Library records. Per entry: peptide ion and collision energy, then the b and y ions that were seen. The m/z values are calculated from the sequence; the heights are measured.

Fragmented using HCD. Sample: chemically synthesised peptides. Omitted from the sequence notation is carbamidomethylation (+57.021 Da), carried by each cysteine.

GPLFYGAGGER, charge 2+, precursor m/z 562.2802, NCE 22
155.081|29 b2;
175.119|3 y1;
268.166|43 b3;
361.183|4 y3;
415.234|33 b4;
418.204|16 y4;
428.701|2 y8++;
485.243|5 y9++;
489.242|11 y5;
533.769|10 y10++;
546.263|83 y6;
578.297|32 b5;
635.319|5 b6;
706.356|6 b7;
709.326|100 y7;
763.377|1 b8;
856.395|61 y8;
969.479|15 y9

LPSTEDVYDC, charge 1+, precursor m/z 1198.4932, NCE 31
179.048|24 y1;
211.144|18 b2;
294.075|12 y2;
457.139|14 y3;
528.266|22 b5;
643.293|100 b6;
742.362|32 b7;
1020.452|16 b9;
1085.409|17 y9

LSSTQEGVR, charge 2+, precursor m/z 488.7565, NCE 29
175.119|9 y1;
201.123|38 b2;
274.187|2 y2;
294.659|6 y5++;
331.209|21 y3;
345.182|6 y6++;
388.698|6 y7++;
389.203|3 b4;
432.215|3 y8++;
460.251|31 y4;
588.310|31 y5;
689.358|30 y6;
776.390|100 y7;
863.422|70 y8